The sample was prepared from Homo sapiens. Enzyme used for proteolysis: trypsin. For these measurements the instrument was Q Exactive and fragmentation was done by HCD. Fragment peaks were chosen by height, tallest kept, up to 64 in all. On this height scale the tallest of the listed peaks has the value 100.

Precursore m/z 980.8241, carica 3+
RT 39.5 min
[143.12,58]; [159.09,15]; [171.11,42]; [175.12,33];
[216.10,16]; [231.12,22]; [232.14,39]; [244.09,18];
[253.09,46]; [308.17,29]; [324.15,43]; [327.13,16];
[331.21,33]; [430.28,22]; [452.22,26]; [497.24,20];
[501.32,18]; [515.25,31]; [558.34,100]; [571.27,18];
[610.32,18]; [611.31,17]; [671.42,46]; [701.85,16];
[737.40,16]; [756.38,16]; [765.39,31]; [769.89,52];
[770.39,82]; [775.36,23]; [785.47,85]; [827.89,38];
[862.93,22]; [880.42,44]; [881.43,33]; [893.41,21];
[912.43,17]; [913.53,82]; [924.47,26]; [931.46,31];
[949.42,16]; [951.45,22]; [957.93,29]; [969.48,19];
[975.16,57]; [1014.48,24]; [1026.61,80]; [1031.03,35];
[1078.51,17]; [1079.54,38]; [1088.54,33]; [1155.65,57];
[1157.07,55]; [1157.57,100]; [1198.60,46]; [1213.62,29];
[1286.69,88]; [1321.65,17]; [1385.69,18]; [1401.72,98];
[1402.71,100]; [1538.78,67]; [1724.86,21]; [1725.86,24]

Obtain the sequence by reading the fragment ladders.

The precursor at m/z 980.8241, charge 3+, has a neutral mass of 2939.450 Da.

The y ions, taken from the C-terminus, build up from water plus a proton (19.018):
y1 175.12: +156.10 = R
y2 232.14: +57.02 = G
y3 331.21: +99.07 = V
y4 430.28: +99.07 = V
y5 501.32: +71.04 = A
y6 558.34: +57.02 = G
y7 671.42: +113.08 = L/I
y8 785.47: +114.05 = N
y9 913.53: +128.06 = Q
y10 1026.61: +113.08 = L/I
y11 1155.65: +129.04 = E
y12 1286.69: +131.04 = M
y13 1401.72: +115.03 = D
y14 1538.78: +137.06 = H
y15 1724.86: +186.08 = W
Gap between the last y ion and the whole peptide (MH+): 1215.60 = an open gap

The b-ion series, read from the N-terminus, with a start of 1.007 (one proton):
b2 171.11: +170.10 = possibly A + V, or G + L/I
b? 515.25: +344.14 = an open gap
b? 765.39: +250.14 = possibly H + L/I
b? 880.42: +115.03 = D
b? 951.45: +71.03 = A

Between the cleavages of b 951.45 and y 1724.86, by the precursor mass: 265.16 = possibly H + K

Together the steps give {170.10}{344.14}{250.14}DA{265.16}WHDMELQNLGAVVGR, with each open stretch written as its mass. Read L as L or I.

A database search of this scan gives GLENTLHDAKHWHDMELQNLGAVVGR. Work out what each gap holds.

- GL: calculated 170.106, observed 170.10
- ENT: calculated 344.133, observed 344.14
- LH: calculated 250.143, observed 250.14
- KH: calculated 265.154, observed 265.16
Whole peptide: calculated 2939.446 Da, measured 2939.450.

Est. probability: 99%
Assignments:
175.12 y(1)
232.14 y(2)
331.21 y(3)
430.28 y(4)
501.32 y(5)
558.34 y(6)
671.42 y(7)
785.47 y(8)
913.53 y(9)
1026.61 y(10)
1155.65 y(11)
1286.69 y(12)
1401.72 y(13)
1538.78 y(14)
769.89 y(14)++
1724.86 y(15)
862.93 y(15)++
931.46 y(16)++
1031.03 y(18)++
1088.54 y(19)++
1157.07 y(20)++
1213.62 y(21)++
1385.69 y(24)++
171.11 b(2)
515.25 b(5)
765.39 b(7)
880.42 b(8)
951.45 b(9)
701.85 b(12)++
827.89 b(14)++
893.41 b(15)++
957.93 b(16)++
1014.48 b(17)++
1078.51 b(18)++
497.24 b(5)-H2O
610.32 b(6)-H2O
611.31 b(6)-NH3
1198.60 b(11)-H2O
949.42 b(16)-NH3++
143.12 a(2)
737.40 a(7)
975.16 parent-NH3+++
216.10 NT internal
244.09 EN internal
253.09 HD internal
324.15 HW internal
452.22 HDAK internal
159.09 Imm-W
1157.57 y(20)++ M+1
1402.71 y(13) M+1
1725.86 y(15) M+1